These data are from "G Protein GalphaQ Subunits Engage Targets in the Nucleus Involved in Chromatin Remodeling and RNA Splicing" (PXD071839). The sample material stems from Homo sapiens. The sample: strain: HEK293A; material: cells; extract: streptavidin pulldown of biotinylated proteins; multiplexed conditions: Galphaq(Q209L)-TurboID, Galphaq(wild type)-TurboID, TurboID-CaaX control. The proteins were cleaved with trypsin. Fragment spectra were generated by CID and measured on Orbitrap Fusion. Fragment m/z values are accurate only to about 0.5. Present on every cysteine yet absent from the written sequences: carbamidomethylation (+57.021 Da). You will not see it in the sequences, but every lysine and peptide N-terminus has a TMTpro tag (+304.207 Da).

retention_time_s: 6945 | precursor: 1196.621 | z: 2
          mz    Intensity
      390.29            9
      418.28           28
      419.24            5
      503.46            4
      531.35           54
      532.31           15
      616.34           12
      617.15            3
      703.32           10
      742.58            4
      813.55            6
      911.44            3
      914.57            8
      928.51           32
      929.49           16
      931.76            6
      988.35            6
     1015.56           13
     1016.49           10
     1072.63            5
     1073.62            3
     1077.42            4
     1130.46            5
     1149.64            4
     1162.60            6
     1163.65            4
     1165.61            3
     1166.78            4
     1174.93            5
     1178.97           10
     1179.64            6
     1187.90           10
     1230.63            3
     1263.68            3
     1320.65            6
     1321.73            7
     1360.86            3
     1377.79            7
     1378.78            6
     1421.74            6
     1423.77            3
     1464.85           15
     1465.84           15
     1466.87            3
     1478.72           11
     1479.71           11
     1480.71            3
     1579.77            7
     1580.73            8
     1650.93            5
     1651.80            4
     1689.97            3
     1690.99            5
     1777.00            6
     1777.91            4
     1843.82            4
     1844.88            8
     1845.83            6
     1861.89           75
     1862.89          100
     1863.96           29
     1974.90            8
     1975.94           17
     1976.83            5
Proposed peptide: LIPNATGTGTFSPGASPGSEAR
ID confidence: 99%
Not ruled out: none in contention
Molecular formula: C97[13C]7H167N27[15N]2O35
Explained intensity: 82%
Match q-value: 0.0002
Protein: Serine/threonine-protein kinase N1 (PKN1, Q16512)
Protein positions: 522-543
Measured neutral mass: 2391.227 Da
Order not shown by the fragments: P3-N4, P13-A15, P17-R22
Marked peaks: y6 = 616.34, y7 = 703.32, y10 = 928.51, y11 = 1015.56, y12 = 1162.60, y13 = 1263.68, y14 = 1320.65, y15 = 1421.74, y16 = 1478.72, y17 = 1579.77, y18 = 1650.93, y20 = 1861.89, y21 = 1974.90, b1 = 418.28, b2 = 531.35, b4 = 742.58, b5 = 813.55, b6 = 914.57, b8 = 1072.63, b10 = 1230.63, b11 = 1377.79, b12 = 1464.85, b15 = 1689.97, b16 = 1777.00, y10-NH3 = 911.44, y20-H2O = 1843.82, y20-NH3 = 1844.88, b11-NH3 = 1360.86, a1 = 390.29, a2 = 503.46, precursor-H2O(2+) = 1187.90, b1 13C = 419.24, b2 13C = 532.31, y6 13C = 617.15, y10 13C = 929.49, y11 13C = 1016.49, b8 13C = 1073.62, y12 13C = 1163.65, b11 13C = 1378.78, b12 13C = 1465.84, y16 13C = 1479.71, y17 13C = 1580.73, y18 13C = 1651.80, b16 13C = 1777.91, y20-NH3 13C = 1845.83, y20 13C = 1862.89